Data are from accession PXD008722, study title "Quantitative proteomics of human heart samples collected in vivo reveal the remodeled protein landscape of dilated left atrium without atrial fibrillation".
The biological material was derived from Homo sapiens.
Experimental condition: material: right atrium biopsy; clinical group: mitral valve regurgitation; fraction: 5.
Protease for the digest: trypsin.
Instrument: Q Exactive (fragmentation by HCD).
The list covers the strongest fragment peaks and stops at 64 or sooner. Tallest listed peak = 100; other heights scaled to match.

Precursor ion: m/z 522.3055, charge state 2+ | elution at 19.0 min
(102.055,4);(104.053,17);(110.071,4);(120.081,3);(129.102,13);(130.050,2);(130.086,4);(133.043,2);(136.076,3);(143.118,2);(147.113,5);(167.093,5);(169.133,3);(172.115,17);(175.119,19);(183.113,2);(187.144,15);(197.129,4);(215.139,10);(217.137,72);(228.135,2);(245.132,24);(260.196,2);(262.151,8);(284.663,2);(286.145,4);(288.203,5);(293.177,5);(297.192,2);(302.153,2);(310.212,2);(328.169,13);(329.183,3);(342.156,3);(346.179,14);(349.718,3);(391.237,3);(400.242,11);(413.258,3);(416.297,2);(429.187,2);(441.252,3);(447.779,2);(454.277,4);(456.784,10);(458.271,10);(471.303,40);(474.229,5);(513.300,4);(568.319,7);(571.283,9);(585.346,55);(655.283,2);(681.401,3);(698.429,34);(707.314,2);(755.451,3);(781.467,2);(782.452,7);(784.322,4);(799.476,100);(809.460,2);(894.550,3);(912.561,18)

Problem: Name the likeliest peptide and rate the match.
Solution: MLTINPAKR (prob. 99%)

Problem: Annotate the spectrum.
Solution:
175.119: y1 +R
471.303: y4 +PAK
585.346: y5 +N
293.177: y5(2+)
698.429: y6 +I
349.718: y6(2+)
799.476: y7 +T
400.242: y7(2+)
912.561: y8 +L
456.784: y8(2+)
245.132: b2 +ML
346.179: b3 +T
454.277: y4-NH3
568.319: y5-NH3
284.663: y5-NH3(2+)
681.401: y6-NH3
781.467: y7-H2O
782.452: y7-NH3
391.237: y7-H2O(2+)
894.550: y8-H2O
447.779: y8-H2O(2+)
328.169: b3-H2O
441.252: b4-H2O
217.137: a2
513.300: prec-H2O(2+)
187.144: int(LT-CO)
197.129: int(LT-H2O)
215.139: int(LT)
228.135: int(IN)
297.192: int(PAK)
329.183: int(TIN)
104.053: imm. M

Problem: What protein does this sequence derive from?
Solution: Calcium/calmodulin-dependent protein kinase type II subunit beta (CAMK2B, Q13554), residues 252 to 260; number of other genes with the same peptide: 2.

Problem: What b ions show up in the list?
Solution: b2 and b3.

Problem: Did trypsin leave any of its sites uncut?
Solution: Yes; the enzyme missed 1, after K8.